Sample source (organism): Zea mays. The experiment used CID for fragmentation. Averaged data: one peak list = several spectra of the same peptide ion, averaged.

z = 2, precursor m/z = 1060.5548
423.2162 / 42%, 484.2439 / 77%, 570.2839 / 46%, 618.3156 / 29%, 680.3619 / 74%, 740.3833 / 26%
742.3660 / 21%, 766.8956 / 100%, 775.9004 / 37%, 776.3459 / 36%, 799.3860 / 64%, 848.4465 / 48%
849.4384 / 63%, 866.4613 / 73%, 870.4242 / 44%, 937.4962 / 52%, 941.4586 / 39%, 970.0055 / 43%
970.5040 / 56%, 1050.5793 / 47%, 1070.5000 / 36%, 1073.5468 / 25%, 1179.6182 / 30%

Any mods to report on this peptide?
No modification to report.

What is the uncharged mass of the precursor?
With 1.00728 as the proton mass, (m/z − 1.00728) × 2 = 2119.095 Da.

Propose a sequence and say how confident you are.
AVANQPVSVAIEAAGTAFQLY [99%]

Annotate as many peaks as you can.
{"y3": 423.2162, "b5": 484.2439, "y4": 570.2839, "b7": 680.3619, "y6": 742.3660, "y7": 799.3860, "b9-H2O": 848.4465, "b9-NH3": 849.4384, "b9": 866.4613, "y8": 870.4242, "b10": 937.4962, "y9": 941.4586, "b11": 1050.5793, "y10": 1070.5000, "b12": 1179.6182}

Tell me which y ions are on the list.
y3, y4, y6, y7, y8, y9 and y10.

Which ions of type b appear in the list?
b5, b7, b9, b10, b11 and b12.